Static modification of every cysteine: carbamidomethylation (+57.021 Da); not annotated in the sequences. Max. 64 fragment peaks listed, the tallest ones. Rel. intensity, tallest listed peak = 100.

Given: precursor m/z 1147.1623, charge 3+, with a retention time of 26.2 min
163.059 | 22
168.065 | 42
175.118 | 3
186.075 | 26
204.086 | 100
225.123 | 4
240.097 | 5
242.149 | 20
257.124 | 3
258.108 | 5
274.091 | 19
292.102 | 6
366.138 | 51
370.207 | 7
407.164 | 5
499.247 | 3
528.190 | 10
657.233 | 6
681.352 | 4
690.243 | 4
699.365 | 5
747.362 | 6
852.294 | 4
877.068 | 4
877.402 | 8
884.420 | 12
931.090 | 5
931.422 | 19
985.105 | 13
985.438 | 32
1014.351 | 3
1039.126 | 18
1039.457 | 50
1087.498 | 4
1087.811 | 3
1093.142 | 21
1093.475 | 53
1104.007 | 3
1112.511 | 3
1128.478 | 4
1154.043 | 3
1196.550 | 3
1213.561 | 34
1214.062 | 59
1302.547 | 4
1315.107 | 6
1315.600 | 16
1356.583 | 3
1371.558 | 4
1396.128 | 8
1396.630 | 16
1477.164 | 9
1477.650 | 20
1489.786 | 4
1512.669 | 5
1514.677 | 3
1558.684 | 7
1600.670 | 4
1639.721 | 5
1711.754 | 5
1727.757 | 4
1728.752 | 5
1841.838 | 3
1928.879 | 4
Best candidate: no confident match

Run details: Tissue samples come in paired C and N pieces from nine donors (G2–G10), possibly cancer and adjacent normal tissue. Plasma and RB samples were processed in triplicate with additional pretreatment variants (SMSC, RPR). The digest was prepared with trypsin. Precursor fragmentation: HCD.